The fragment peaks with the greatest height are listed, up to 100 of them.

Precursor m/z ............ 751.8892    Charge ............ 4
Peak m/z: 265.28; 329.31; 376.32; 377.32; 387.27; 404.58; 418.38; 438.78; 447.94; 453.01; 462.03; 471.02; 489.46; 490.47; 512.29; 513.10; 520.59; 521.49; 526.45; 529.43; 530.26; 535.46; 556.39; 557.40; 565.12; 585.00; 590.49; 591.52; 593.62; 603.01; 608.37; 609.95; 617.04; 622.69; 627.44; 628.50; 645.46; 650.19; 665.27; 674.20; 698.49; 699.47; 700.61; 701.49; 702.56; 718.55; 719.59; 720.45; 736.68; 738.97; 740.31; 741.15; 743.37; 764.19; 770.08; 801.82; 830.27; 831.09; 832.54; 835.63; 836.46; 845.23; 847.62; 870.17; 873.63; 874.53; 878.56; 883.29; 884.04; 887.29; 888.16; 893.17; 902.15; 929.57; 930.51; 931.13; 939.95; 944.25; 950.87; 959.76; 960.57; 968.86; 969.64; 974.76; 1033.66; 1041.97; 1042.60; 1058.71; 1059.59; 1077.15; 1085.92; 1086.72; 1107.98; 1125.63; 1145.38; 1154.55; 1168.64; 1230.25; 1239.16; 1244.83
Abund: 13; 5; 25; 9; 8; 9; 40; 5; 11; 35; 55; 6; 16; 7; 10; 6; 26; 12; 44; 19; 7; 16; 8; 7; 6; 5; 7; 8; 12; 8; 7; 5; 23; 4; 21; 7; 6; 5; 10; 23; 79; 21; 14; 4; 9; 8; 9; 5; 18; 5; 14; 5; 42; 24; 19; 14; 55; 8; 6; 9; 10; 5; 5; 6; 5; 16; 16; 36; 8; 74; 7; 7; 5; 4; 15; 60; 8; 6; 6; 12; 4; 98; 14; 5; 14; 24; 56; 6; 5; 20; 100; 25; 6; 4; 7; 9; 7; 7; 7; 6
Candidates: {"[TMT6plex]-VINAAHSFYNGTTTLPISDEDRTPR": 0.99}
Modifications: a TMT 6/10/11-plex tag on the N-terminus | Theoretical neutral mass: 3003.5253 Da | Intensity explained: 47% | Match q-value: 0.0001 | Protein match: GMP synthase [glutamine-hydrolyzing] (GMPS, P49915) | Species: Homo sapiens | Residues the ladder does not order: I2-N3, T12-L15, P16-D19, E20-D21, R22-R25
Ions assigned: 265.28 y4^2, 329.31 b1, 387.27 y6^2, 418.38 b6^2, 462.03 b7^2, 512.29 y4-NH3, 529.43 y4, 530.26 y4 M+1, 535.46 b8^2, 556.39 b3, 593.62 y10^2, 617.04 b9^2, 627.44 b4, 628.50 b4 M+1, 674.20 b10^2, 698.49 b5, 699.47 b5 M+1, 702.56 b11^2, 770.08 y20^3, 801.82 y14^2, 830.27 y15^2, 835.63 b6, 887.29 y16^2, 968.86 y17^2, 1041.97 y18^2, 1085.92 y19^2, 1154.55 y20^2, 1168.64 y10-NH3

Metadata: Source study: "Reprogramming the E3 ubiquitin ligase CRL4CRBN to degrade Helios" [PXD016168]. Organism of origin: Homo sapiens. The protein sample was treated with trypsin for digestion. Instrument and fragmentation method: Orbitrap Fusion Lumos, CID. MS2 resolution: low (0.5 m/z tolerance).